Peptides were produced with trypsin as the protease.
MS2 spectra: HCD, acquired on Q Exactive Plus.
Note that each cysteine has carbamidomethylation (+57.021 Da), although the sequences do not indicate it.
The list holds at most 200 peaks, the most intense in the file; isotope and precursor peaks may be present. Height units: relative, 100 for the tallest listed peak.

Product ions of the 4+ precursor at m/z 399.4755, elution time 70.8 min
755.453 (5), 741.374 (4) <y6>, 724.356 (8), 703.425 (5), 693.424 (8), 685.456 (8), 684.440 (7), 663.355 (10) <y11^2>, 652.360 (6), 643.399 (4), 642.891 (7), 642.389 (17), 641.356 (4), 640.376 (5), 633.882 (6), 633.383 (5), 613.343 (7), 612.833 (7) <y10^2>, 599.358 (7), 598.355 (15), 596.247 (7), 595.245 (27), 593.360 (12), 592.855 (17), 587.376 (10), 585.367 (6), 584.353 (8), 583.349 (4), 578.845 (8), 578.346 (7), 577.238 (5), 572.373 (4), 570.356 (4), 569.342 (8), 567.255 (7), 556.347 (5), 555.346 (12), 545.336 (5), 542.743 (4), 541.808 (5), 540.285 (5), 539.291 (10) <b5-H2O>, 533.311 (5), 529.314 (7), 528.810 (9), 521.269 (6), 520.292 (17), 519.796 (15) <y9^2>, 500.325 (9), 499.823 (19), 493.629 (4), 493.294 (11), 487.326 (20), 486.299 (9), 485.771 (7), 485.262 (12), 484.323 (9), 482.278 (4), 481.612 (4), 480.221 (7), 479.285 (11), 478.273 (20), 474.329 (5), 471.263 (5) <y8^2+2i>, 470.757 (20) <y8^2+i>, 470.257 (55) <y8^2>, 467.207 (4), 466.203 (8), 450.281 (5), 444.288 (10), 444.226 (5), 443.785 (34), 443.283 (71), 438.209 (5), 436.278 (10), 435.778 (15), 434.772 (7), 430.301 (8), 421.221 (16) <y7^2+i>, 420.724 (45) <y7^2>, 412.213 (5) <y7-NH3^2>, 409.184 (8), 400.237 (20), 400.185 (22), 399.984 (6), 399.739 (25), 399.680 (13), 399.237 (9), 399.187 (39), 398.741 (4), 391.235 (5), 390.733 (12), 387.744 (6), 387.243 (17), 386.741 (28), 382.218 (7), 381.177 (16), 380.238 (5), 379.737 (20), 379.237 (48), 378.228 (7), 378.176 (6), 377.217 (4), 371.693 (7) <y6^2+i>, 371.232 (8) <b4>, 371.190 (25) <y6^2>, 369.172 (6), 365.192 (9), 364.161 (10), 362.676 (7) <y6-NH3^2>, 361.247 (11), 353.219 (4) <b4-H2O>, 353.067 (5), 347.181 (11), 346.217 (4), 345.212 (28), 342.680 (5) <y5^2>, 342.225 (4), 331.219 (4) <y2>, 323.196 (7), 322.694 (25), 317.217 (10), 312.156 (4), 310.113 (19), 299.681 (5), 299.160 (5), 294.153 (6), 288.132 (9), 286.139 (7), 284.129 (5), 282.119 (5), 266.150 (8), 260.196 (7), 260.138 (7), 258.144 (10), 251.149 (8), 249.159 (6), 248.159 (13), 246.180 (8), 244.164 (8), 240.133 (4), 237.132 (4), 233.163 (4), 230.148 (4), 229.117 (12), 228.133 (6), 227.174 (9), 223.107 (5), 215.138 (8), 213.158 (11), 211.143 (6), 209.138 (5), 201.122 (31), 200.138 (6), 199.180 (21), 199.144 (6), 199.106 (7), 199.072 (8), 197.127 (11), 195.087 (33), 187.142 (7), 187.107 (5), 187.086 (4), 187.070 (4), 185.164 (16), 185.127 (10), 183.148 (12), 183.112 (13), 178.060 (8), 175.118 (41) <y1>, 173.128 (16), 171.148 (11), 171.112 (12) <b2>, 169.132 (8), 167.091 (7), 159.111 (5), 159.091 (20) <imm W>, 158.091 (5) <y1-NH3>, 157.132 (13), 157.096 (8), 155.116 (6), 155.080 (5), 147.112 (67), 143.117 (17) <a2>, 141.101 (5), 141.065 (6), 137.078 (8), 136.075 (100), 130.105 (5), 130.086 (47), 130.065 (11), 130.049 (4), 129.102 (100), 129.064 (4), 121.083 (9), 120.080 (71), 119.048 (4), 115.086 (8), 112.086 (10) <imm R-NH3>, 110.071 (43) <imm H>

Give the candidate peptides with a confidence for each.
{"LGVTWVVVGHSERR": 0.99}

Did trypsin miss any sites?
Cleavage did not occur after R13; the total is 1.